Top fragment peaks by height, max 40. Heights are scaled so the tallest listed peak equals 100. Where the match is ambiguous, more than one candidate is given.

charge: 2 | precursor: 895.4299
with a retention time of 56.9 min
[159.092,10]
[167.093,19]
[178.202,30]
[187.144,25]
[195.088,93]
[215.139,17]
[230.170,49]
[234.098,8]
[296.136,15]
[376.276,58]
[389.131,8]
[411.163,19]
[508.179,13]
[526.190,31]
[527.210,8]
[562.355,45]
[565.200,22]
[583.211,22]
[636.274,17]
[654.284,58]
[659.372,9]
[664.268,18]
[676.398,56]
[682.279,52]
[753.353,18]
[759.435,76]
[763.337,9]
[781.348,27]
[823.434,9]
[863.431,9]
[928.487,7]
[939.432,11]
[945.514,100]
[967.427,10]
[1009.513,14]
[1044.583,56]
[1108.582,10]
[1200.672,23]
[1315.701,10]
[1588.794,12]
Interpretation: HGTDDGVVWM[Oxidation]NWK[TMT6plex]
Assignment confidence: 99%
PTMs: oxidation on M10 and a TMT 6/10/11-plex tag on K13
Mass error: -0.2 ppm
Matched intensity: 90%
Bonds covered: 11 of 12
Protein match: Fibrinogen beta chain (Fgb, Q8K0E8)
Position in protein: 449-461
Taxon: Mus musculus
Measured neutral mass: 1788.845 Da
Stretches of unproven order: H1-G2
Identified fragments:
- W immonium, 159.092
- a2, 167.093
- b2, 195.088
- cleaved tag, 230.170
- b3, 296.136
- y1, 376.276
- int(GTDD), 389.131
- b4, 411.163
- b5-H2O, 508.179
- b5, 526.190
- y2, 562.355
- b6-H2O, 565.200
- b6, 583.211
- a7, 654.284
- y3-NH3, 659.372
- b7-H2O, 664.268
- y3, 676.398
- b7, 682.279
- a8, 753.353
- y4-CH4SO, 759.435
- b8-H2O, 763.337
- b8, 781.348
- y4, 823.434
- parent-CH4SO++, 863.431
- a9, 939.432
- y5-CH4SO, 945.514
- b9, 967.427
- y5, 1009.513
- y6-CH4SO, 1044.583
- y6, 1108.582
- y8-CH4SO, 1200.672
- y9-CH4SO, 1315.701
- y12-CH4SO, 1588.794

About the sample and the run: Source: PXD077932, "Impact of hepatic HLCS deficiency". Origin (species): Mus musculus. The sample: run type: fraction series; material: liver; genotype: Hlcs floxed; time: 24 h fasted; tmt mix: eGFP-injected control and iCre-injected Hlcs liver knockout; fraction: 15. Digestion of the proteins employed trypsin. Data were collected with HCD fragmentation on Orbitrap Fusion Lumos.